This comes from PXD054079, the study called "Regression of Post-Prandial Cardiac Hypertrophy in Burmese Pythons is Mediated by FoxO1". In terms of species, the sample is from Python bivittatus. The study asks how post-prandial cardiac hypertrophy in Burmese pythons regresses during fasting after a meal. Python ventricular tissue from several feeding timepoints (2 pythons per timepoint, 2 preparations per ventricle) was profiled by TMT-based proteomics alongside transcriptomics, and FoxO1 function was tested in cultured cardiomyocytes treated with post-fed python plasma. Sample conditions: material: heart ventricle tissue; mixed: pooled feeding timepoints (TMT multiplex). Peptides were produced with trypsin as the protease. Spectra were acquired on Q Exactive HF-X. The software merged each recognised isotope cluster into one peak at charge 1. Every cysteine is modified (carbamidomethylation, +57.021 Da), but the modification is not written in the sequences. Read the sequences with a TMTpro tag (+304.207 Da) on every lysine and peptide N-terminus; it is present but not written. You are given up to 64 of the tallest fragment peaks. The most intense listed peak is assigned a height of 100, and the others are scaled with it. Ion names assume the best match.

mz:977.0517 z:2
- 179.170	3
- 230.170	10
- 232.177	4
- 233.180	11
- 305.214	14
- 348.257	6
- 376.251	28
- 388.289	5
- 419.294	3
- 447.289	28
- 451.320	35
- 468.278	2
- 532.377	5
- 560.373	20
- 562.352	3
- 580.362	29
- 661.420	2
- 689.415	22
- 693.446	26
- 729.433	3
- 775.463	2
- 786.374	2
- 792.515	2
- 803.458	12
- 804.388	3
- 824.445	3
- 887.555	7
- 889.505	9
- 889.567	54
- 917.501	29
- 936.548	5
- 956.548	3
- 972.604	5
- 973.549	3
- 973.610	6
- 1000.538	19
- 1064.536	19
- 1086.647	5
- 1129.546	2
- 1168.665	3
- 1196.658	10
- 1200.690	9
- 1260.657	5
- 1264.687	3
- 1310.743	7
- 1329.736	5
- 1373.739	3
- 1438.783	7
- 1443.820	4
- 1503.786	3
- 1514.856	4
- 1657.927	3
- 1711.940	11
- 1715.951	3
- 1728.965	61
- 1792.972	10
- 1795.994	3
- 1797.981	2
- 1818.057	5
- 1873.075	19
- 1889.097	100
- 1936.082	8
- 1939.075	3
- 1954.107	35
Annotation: y1 +K = 451.320; y2 +E = 580.362; y3 +I = 693.446; y4 +V = 792.515; y5 +P = 889.567; y8 +NNM[+15.9949] = 1264.687; b1 +A = 376.251; b2 +A = 447.289; b3 +L = 560.373; b4 +E = 689.415; b5 +N = 803.458; b6 +N = 917.501; b7 +M[+15.9949] = 1064.536; b9 +PV = 1260.657; b10 +I = 1373.739; y2-H2O = 562.352; y6-CH4SO = 972.604; y7-CH4SO = 1086.647; y8-CH4SO = 1200.690; y9-CH4SO = 1329.736; b7-CH4SO = 1000.538; b9-CH4SO = 1196.658; b11-CH4SO = 1438.783; a1 = 348.257; a2 = 419.294; a3 = 532.377; a4 = 661.420; a5 = 775.463; a6 = 889.505; tag ion = 305.214; y6-CH4SO iso1 = 973.610
Interpretation: AALENNM[+15.9949]PVIEK (confidence 99%)
Elemental formula: C73[13C]14H147N17[15N]4O26S
Calculated mass: 1952.0898 Da
Error: -0.5 ppm
Explained intensity: 55%
Cleavages seen: 11 of 11
Organism: Python bivittatus
Precursor neutral mass: 1952.089 Da